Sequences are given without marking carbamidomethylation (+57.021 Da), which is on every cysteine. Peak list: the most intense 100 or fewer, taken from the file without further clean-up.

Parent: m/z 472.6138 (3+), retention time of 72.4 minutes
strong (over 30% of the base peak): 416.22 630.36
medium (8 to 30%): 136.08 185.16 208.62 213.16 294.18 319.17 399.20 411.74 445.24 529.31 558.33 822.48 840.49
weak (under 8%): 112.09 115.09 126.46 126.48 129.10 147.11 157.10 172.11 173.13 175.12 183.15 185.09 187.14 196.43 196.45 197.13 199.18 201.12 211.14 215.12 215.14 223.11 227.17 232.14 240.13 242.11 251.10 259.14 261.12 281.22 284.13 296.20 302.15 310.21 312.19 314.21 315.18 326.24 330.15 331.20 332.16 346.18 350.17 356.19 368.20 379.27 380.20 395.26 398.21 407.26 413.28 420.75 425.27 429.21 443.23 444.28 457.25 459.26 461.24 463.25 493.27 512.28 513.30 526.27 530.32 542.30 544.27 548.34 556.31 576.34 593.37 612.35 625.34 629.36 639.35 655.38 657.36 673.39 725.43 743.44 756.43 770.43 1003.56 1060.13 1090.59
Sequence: VLLSYPLTLPSGR
Probability correct: 0.99
Competing matches: nothing close
Mods: none; Chemical formula: C66H110N16O18; Precursor error: +0.8 ppm; Intensity explained: 83%; Backbone bonds with an ion: 11 of 12; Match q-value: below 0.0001; Protein's organism: Sordaria macrospora; Observed mass: 1414.820 Da; Order not shown by the fragments: V1-L2
Ion assignments:
mz,ion
175.12,y1
232.14,y2
319.17,y3
416.22,y4
208.62,y4²⁺
529.31,y5
630.36,y6
743.44,y7
840.49,y8
420.75,y8²⁺
1003.56,y9
1090.59,y10
213.16,b2
326.24,b3
413.28,b4
576.34,b5
673.39,b6
215.12,y2-NH3
302.15,y3-NH3
398.21,y4-H2O
399.20,y4-NH3
512.28,y5-NH3
612.35,y6-H2O
725.43,y7-H2O
822.48,y8-H2O
411.74,y8-H2O²⁺
493.27,y9-H2O²⁺
395.26,b4-H2O
558.33,b5-H2O
655.38,b6-H2O
185.16,a2
548.34,a5
157.10,PS-CO internal
173.13,LS-CO internal
183.15,PL-CO internal
185.09,PS internal
187.14,LT-CO internal
197.13,LT-H2O internal
199.18,LL-CO internal
201.12,LS internal
211.14,PL internal
215.14,LT internal
223.11,SY-CO internal
227.17,LL internal
242.11,PSG internal
251.10,SY internal
261.12,YP internal
294.18,PLT-H2O internal
296.20,LLS-H2O internal
312.19,PLT internal
314.21,LLS internal
425.27,PLTL internal
461.24,LSYP internal
112.09,R-NH3 immonium
136.08,Y immonium

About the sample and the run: Source species: Sordaria macrospora. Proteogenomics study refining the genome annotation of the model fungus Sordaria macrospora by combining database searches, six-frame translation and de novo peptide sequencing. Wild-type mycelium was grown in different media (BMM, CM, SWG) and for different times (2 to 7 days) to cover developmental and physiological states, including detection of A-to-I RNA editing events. Conditions of this sample: strain: R19027 (wild type); genotype: wild type; genome: PRJNA391581; material: mycelium; time: 7 days; medium: BMM liquid medium; method: trypsin digestion, pH 8. The proteins were cleaved with trypsin.